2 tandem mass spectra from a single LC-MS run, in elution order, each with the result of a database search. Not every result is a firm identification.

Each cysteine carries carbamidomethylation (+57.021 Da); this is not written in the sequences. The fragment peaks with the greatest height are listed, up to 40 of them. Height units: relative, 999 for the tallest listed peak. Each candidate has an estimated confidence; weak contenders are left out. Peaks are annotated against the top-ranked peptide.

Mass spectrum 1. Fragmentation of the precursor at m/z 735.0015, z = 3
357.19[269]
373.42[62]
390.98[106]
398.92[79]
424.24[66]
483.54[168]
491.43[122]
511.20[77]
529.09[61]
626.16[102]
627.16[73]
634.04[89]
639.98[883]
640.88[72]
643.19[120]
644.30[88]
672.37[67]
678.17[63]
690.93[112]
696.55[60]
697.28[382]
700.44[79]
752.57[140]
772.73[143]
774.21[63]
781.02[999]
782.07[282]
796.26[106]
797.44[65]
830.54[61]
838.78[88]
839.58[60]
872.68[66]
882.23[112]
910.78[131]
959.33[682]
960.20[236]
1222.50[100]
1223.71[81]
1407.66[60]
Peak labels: 424.24 = b5-NH3, 491.43 = y9++, 511.20 = b6-NH3, 626.16 = y5 or b7-NH3, 639.98 = y19+++ or b14++, 643.19 = b7, 700.44 = b8, 752.57 = y14++, 781.02 = y15++, 796.26 = y7, 838.78 = y16++, 882.23 = y17++, 910.78 = y18++, 959.33 = y19++, 1222.50 = b13, 1407.66 = b15
Peptide matches:
1. DGNPGSDGPPGRDGQP[+15.9949]GHKGER (75%)

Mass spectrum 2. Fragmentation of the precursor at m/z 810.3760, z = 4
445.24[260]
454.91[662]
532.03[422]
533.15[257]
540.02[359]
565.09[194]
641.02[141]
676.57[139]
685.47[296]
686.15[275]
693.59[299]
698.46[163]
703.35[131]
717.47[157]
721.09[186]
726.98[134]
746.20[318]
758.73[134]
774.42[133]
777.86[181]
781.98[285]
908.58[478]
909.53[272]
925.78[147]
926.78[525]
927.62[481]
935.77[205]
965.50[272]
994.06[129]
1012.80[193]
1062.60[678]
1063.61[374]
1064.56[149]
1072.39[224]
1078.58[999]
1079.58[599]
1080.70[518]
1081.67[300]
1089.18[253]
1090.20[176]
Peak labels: 445.24 = y5, 454.91 = y10++, 540.02 = y12++, 693.59 = y15++, 698.46 = y8, 777.86 = b26+++, 908.58 = y10, 909.53 = y10 iso1, 926.78 = y21++, 965.50 = y11, 994.06 = y33+++, 1012.80 = b23++ or b34+++, 1078.58 = y12, 1079.58 = y12 iso1
Peptide matches:
1. DGSP[+15.9949]GGKGDRGENGSPGAP[+15.9949]GAP[+15.9949]GHP[+15.9949]GPP[+15.9949]GPVGPSGK (10%)
2. DGSP[+15.9949]GGKGDRGENGSP[+15.9949]GAPGAP[+15.9949]GHP[+15.9949]GPP[+15.9949]GPVGPSGK (10%)
3. DGSP[+15.9949]GGKGDRGENGSP[+15.9949]GAP[+15.9949]GAPGHP[+15.9949]GPP[+15.9949]GPVGPSGK (10%)
4. DGSP[+15.9949]GGKGDRGENGSP[+15.9949]GAP[+15.9949]GAP[+15.9949]GHPGPP[+15.9949]GPVGPSGK (5%)
Positional isomers that this scan does not fully resolve.

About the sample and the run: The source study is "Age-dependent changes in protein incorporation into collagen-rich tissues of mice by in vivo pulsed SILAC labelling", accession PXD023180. Sample: Mus musculus. Experimental condition: treatment: pulsed SILAC heavy lysine diet. The protease used was trypsin. Fragmentation was done with CID. Expect fragment mass errors of up to 0.5 m/z.